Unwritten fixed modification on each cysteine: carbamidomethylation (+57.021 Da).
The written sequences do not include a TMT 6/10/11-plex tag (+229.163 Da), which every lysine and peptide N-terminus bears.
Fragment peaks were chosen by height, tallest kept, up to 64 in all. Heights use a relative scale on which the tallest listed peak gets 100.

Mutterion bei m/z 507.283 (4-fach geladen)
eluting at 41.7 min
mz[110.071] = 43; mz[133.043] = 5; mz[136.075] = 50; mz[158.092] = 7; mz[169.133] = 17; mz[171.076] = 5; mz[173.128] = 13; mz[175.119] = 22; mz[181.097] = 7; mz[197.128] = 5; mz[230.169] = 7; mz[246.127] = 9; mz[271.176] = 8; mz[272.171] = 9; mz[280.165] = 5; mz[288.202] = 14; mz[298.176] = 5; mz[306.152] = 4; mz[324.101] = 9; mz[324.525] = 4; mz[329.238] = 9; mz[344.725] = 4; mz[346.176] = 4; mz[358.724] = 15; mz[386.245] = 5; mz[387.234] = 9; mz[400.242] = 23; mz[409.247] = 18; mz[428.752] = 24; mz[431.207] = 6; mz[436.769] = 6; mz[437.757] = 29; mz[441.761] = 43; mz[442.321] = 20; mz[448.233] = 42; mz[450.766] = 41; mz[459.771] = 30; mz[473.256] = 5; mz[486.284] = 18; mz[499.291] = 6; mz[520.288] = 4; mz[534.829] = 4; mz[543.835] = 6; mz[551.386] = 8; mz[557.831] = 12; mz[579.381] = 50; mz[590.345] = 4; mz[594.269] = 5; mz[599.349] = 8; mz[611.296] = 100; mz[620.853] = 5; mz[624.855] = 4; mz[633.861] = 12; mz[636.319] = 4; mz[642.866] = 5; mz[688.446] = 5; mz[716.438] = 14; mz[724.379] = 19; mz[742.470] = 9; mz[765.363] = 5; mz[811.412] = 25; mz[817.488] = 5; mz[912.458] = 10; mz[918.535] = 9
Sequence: VIHHTTPVTSLYCLR, confident
Formula: C88[13C]4H149N24[15N]O24S
Bond coverage: 13 of 14
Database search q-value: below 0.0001
Source protein: Alanine--glyoxylate aminotransferase (Agxt, O35423)
Protein positions: 281-295
Taxon: Mus musculus
Observed mass: 2025.103 Da
Residues whose order the peaks leave open: P7-V8
Annotation:
mz[110.071] = 43 [imm. H]; mz[133.043] = 5 [imm. C(cam)]; mz[136.075] = 50 [imm. Y]; mz[158.092] = 7 [y1-NH3]; mz[169.133] = 17 [int(PV-CO)]; mz[171.076] = 5 [?]; mz[173.128] = 13 [?]; mz[175.119] = 22 [y1]; mz[181.097] = 7 [?]; mz[197.128] = 5 [int(PV)]; mz[230.169] = 7 [whole tag]; mz[246.127] = 9 [?]; mz[271.176] = 8 [y2-NH3]; mz[272.171] = 9 [?]; mz[280.165] = 5 [int(TPV-H2O)]; mz[288.202] = 14 [y2]; mz[298.176] = 5 [int(TPV)]; mz[306.152] = 4 [y4++]; mz[324.101] = 9 [int(YC)]; mz[324.525] = 4 [?]; mz[329.238] = 9 [b1]; mz[344.725] = 4 [?]; mz[346.176] = 4 [?]; mz[358.724] = 15 [b4++]; mz[386.245] = 5 [?]; mz[387.234] = 9 [?]; mz[400.242] = 23 [b5-H2O++]; mz[409.247] = 18 [b5++]; mz[428.752] = 24 [?]; mz[431.207] = 6 [y3-NH3]; mz[436.769] = 6 [?]; mz[437.757] = 29 [?]; mz[441.761] = 43 [?]; mz[442.321] = 20 [b2]; mz[448.233] = 42 [y3]; mz[450.766] = 41 [b6-H2O++]; mz[459.771] = 30 [b6++]; mz[473.256] = 5 [?]; mz[486.284] = 18 [?]; mz[499.291] = 6 [b7-H2O++]; mz[520.288] = 4 [?]; mz[534.829] = 4 [?]; mz[543.835] = 6 [?]; mz[551.386] = 8 [a3]; mz[557.831] = 12 [b8++]; mz[579.381] = 50 [b3]; mz[590.345] = 4 [?]; mz[594.269] = 5 [y4-NH3]; mz[599.349] = 8 [b9-H2O++]; mz[611.296] = 100 [y4]; mz[620.853] = 5 [?]; mz[624.855] = 4 [?]; mz[633.861] = 12 [?]; mz[636.319] = 4 [?]; mz[642.866] = 5 [b10-H2O++]; mz[688.446] = 5 [a4]; mz[716.438] = 14 [b4]; mz[724.379] = 19 [y5]; mz[742.470] = 9 [?]; mz[765.363] = 5 [?]; mz[811.412] = 25 [y6]; mz[817.488] = 5 [b5]; mz[912.458] = 10 [y7]; mz[918.535] = 9 [b6]

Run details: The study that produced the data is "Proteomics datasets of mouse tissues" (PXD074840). Origin (species): Mus musculus. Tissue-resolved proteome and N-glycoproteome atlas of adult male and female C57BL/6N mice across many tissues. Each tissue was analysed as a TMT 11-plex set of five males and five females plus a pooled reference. The digestion used trypsin. Run on Orbitrap Exploris 240, fragmented with HCD.